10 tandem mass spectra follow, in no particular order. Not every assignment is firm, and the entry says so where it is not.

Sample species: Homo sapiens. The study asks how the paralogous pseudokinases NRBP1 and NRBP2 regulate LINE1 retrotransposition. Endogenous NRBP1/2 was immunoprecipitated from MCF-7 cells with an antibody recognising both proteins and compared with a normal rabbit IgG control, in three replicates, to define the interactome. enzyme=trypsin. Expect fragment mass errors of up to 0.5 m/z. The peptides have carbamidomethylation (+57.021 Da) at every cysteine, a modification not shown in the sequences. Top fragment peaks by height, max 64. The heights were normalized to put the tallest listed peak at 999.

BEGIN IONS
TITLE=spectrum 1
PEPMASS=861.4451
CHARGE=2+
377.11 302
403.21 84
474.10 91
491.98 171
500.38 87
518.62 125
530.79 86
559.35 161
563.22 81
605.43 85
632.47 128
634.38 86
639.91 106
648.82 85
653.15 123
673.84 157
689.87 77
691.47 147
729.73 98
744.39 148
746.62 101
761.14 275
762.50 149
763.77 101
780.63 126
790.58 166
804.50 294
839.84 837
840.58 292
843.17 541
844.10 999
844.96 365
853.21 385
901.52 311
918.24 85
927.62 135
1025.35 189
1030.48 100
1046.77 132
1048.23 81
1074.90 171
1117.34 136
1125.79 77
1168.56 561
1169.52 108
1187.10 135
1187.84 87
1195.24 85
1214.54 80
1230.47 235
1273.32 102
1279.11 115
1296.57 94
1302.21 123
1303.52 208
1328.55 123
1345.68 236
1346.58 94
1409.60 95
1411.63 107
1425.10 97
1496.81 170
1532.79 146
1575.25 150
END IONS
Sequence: (+26)-QASIQHIQNAIDTEK [high]
Modifications: an acetaldehyde adduct on the N-terminus
Explained intensity: 25%
From protein: ATP synthase peripheral stalk subunit b, mitochondrial (ATP5PB, P24539)
Location: 140-154
Precursor neutral mass: 1720.876 Da
Order taken from the database: Q1-A2, N9-A10, T13-K15
Explained peaks: 377.11: y3+; 491.98: y4+; 605.43: y5+; 790.58: y7+; 918.24: y8+; 1168.56: y10+; 1296.57: y11+; 648.82: y11++; 1409.60: y12+; 1496.81: y13+; 691.47: b6+; 804.50: b7+; 1230.47: b11+; 1345.68: b12+; 1169.52: y10+ 13C; 1346.58: b12+ 13C

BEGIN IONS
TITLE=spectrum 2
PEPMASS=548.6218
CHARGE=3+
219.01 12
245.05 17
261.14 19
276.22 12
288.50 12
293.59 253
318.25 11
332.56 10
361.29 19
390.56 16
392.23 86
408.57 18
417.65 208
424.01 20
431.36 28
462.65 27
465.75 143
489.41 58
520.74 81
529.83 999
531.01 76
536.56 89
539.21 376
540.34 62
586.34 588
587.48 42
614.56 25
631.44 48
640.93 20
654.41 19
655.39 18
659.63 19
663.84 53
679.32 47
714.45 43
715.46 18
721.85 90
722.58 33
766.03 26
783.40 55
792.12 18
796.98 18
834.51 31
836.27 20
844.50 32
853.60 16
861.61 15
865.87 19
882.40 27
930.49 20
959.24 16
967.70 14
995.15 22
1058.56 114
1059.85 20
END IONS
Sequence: RPSLLSEFQPGNE(me)R [high]
Modifications: methylation on E13
Explained intensity: 71%
From protein: Nuclear receptor corepressor 2 (NCOR2, Q9Y618)
Location: 65-78
Precursor neutral mass: 1642.844 Da
Order taken from the database: R1-L5, S6-E7, G11-N12, E13-R14
Explained peaks: 489.41: y4+; 586.34: y5+; 293.59: y5++; 714.45: y6+; 431.36: y7++; 539.21: y9++; 783.40: b7+; 392.23: b7++; 930.49: b8+; 465.75: b8++; 1058.56: b9+; 529.83: b9++; 663.84: b12++; 844.50: y7-NH3+; 520.74: b9-H2O++; 587.48: y5+ 13C; 715.46: y6+ 13C

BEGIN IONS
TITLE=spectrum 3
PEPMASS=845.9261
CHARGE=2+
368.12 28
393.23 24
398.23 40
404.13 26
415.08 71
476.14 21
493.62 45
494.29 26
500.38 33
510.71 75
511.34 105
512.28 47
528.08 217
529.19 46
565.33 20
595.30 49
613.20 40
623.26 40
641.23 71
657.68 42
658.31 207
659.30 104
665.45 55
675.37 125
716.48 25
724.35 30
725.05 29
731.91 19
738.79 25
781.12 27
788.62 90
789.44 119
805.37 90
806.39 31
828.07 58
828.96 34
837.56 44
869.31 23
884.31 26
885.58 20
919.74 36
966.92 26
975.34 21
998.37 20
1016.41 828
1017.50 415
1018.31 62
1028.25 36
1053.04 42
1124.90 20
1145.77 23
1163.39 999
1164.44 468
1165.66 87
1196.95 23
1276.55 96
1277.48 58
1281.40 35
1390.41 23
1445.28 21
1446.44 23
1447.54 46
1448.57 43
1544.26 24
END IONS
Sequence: NEGNIFPNPE(me)ATFVK [high]
Modifications: methylation on E10
Explained intensity: 71%
From protein: FACT complex subunit SPT16 (SUPT16H, Q9Y5B9)
Location: 582-596
Precursor neutral mass: 1689.838 Da
Order taken from the database: G3-N4, P7-N8, P9-E10, F13-K15
Explained peaks: 393.23: y3+; 494.29: y4+; 565.33: y5+; 805.37: y7+; 1016.41: y9+; 1163.39: y10+; 1276.55: y11+; 724.35: y13++; 788.62: y14++; 415.08: b4+; 528.08: b5+; 675.37: b6+; 476.14: y4-H2O+; 998.37: y9-H2O+; 658.31: b6-NH3+; 869.31: b8-NH3+; 1281.40: b12-NH3+; 529.19: b5+ 13C; 659.30: b6-NH3+ 13C; 806.39: y7+ 13C; 1017.50: y9+ 13C; 1164.44: y10+ 13C; 1277.48: y11+ 13C

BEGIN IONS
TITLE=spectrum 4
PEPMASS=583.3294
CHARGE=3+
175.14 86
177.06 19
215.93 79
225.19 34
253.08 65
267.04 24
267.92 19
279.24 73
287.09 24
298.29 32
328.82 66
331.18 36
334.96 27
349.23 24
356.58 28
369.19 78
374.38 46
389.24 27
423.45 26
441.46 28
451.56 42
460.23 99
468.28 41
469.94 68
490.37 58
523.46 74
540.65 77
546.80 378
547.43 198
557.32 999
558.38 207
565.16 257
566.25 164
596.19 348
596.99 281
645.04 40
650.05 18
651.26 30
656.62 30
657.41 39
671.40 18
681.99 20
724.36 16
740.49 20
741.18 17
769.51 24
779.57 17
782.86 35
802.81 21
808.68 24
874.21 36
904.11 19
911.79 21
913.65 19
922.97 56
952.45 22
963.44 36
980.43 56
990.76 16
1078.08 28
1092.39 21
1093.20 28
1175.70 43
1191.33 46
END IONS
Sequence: no reliable match
Precursor neutral mass: 1746.966 Da

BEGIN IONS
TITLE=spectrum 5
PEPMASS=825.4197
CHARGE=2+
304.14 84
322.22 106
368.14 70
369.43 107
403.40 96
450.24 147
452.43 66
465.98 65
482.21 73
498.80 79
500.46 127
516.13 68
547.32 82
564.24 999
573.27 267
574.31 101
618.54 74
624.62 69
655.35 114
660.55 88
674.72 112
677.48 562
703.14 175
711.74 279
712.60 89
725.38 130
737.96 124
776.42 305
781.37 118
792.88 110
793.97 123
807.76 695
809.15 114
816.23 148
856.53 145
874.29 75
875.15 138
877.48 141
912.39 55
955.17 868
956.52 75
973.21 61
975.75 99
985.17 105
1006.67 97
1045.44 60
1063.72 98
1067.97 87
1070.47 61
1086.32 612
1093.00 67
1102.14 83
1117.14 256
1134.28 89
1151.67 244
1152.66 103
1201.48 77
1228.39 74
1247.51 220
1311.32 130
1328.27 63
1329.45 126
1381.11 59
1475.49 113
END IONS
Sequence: (+26)-YNVLGAETVLNQM(ox)R [high]
Modifications: an acetaldehyde adduct on the N-terminus and oxidation on M13
Explained intensity: 33%
From protein: Heterogeneous nuclear ribonucleoprotein U-like protein 2 (HNRNPUL2, Q1KMD3)
Location: 481-494
Precursor neutral mass: 1648.825 Da
Order taken from the database: Y1-N2, A6-E7, M13-R14
Explained peaks: 322.22: y2+; 450.24: y3+; 564.24: y4+; 677.48: y5+; 776.42: y6+; 877.48: y7+; 1247.51: y11+; 624.62: y11++; 304.14: b2+; 516.13: b4+; 573.27: b5+; 874.29: b8+; 547.32: y4-NH3+; 956.52: b9-NH3+; 816.23: precursor-H2O++; 574.31: b5+ 13C

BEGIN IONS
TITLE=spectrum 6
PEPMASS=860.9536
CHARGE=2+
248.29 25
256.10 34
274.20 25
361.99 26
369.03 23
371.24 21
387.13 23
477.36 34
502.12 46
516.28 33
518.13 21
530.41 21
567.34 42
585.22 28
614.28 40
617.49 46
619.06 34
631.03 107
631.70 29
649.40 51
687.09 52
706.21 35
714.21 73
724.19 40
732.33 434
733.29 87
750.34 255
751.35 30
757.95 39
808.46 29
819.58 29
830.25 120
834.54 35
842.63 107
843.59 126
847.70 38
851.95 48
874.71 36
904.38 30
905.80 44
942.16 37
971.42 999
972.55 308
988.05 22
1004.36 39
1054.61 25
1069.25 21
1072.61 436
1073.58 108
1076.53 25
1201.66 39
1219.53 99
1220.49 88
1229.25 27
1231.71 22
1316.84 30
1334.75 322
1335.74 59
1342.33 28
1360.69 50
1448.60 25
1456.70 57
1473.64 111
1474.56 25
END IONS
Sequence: DGTIDFTPGSE(me)LLITK [high]
Modifications: methylation on E11
Explained intensity: 74%
From protein: Unconventional myosin-Ic (MYO1C, O00159)
Location: 1032-1047
Precursor neutral mass: 1719.893 Da
Order taken from the database: D1-T3, S10-L13, T15-K16
Explained peaks: 248.29: y2+; 874.71: y8+; 971.42: y9+; 1072.61: y10+; 1334.75: y12+; 274.20: b3+; 387.13: b4+; 502.12: b5+; 649.40: b6+; 750.34: b7+; 904.38: b9+; 1360.69: b13+; 1473.64: b14+; 1054.61: y10-H2O+; 1201.66: y11-H2O+; 1316.84: y12-H2O+; 256.10: b3-H2O+; 369.03: b4-H2O+; 631.03: b6-H2O+; 732.33: b7-H2O+; 830.25: b8-NH3+; 1219.53: y11+ or a12+; 851.95: precursor-H2O++; 733.29: b7-H2O+ 13C; 751.35: b7+ 13C; 972.55: y9+ 13C; 1073.58: y10+ 13C; 1335.74: y12+ 13C; 1474.56: b14+ 13C

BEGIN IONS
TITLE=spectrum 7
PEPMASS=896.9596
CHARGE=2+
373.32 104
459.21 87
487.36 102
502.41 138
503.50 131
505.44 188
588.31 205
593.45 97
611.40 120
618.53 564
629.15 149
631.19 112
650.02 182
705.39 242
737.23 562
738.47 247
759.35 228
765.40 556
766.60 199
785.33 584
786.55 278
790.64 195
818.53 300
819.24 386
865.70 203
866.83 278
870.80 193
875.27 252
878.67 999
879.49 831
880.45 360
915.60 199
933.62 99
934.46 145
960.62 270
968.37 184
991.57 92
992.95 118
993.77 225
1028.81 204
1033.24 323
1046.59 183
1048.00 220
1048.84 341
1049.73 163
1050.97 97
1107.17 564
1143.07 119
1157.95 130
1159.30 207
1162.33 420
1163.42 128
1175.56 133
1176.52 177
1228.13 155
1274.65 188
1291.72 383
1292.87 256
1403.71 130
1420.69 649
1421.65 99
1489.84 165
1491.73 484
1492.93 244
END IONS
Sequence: (+26)-QFAEENGLLFLEASAK [moderate]
Precursor neutral mass: 1791.905 Da
Explained peaks: 505.44: y5+; 618.53: y6+; 765.40: y7+; 878.67: y8+; 991.57: y9+; 1048.84: y10+; 1162.33: y11+; 1291.72: y12+; 1420.69: y13+; 1491.73: y14+; 373.32: b3+; 502.41: b4+; 631.19: b5+; 915.60: b8+; 1175.56: b10+; 1274.65: y12-NH3+; 1403.71: y13-NH3+; 785.33: b7-NH3+; 487.36: y5-H2O+ or y9-H2O++; 1049.73: y10+ 13C; 1163.42: y11+ 13C; 1292.87: y12+ 13C; 1421.65: y13+ 13C

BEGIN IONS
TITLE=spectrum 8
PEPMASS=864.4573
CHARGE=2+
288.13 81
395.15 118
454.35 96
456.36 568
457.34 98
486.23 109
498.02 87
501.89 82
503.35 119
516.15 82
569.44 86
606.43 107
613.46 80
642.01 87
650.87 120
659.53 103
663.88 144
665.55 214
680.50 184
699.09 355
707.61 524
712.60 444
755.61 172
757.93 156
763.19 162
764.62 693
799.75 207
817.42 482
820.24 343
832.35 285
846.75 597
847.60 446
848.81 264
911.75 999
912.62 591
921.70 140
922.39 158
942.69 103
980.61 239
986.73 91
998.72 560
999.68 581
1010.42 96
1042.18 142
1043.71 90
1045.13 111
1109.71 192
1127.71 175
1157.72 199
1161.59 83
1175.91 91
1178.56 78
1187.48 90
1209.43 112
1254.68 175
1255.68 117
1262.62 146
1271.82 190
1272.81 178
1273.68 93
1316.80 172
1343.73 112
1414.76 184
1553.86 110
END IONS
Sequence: ISNPW(kyn)QSPSGTLPALR [high]
Modifications: oxidation to kynurenine on W5
Explained intensity: 44%
From protein: Metaxin-1 (MTX1, Q13505)
Location: 191-206
Precursor neutral mass: 1726.900 Da
Order taken from the database: I1-S2, W5-Q6, P8-T11, P13-A14
Explained peaks: 288.13: y2+; 456.36: y4+; 569.44: y5+; 911.75: y9+; 998.72: y10+; 1316.80: y12+; 707.61: y13++; 764.62: y14++; 817.42: b7+; 1553.86: b15+; 980.61: y10-H2O+; 1109.71: y11-NH3+; 395.15: b4-NH3+; 712.60: b6-H2O+; 1254.68: b12-H2O+; 457.34: y4+ 13C; 912.62: y9+ 13C

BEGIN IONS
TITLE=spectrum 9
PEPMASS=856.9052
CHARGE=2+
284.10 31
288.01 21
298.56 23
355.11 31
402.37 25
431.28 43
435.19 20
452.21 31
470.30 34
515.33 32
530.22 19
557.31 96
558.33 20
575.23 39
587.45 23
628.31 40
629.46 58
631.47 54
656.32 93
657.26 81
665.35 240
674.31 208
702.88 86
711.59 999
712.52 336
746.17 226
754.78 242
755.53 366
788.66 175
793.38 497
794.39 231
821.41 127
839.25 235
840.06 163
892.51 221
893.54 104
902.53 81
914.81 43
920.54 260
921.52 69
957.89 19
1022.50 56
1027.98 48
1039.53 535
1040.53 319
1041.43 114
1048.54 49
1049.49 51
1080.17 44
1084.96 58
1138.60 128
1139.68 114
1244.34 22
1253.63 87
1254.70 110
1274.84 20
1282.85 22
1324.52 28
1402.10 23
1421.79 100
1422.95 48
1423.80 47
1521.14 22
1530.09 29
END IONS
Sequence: (+26)-TRM(ox)FSAGPTGSASSSAR [very low]
Precursor neutral mass: 1711.796 Da
Explained peaks: 920.54: y10+; 284.10: b2+; 431.28: b3+; 793.38: b7+; 402.37: y4-H2O+; 902.53: y10-H2O+; 665.35: b5+ or y7+; 794.39: b7+ 13C; 921.52: y10+ 13C

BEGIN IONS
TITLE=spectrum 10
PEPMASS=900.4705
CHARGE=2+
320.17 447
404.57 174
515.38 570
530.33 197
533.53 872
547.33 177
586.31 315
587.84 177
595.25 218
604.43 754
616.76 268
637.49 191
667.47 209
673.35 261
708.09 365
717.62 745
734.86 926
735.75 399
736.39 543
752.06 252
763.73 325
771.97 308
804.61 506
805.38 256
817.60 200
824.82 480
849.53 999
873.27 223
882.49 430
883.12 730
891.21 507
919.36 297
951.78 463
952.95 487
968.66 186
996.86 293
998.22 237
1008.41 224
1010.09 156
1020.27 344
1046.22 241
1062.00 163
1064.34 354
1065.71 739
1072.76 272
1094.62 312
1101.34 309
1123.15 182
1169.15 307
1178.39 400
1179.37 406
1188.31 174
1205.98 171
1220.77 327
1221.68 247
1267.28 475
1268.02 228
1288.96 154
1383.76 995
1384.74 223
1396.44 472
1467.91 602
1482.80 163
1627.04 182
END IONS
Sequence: (+26)-QYVYGVLFSLAETQR [high]
Modifications: an acetaldehyde adduct on the N-terminus
Explained intensity: 33%
From protein: Constitutive coactivator of PPAR-gamma-like protein 2 (FAM120C, Q9NX05)
Location: 659-673
Precursor neutral mass: 1798.926 Da
Order taken from the database: Q1-Y2, T13-R15
Explained peaks: 404.57: y3+; 533.53: y4+; 604.43: y5+; 717.62: y6+; 804.61: y7+; 951.78: y8+; 1220.77: y11+; 1383.76: y12+; 1482.80: y13+; 637.49: b5+; 736.39: b6+; 849.53: b7+; 968.66: a8+; 891.21: precursor-H2O++; 1221.68: y11+ 13C; 1384.74: y12+ 13C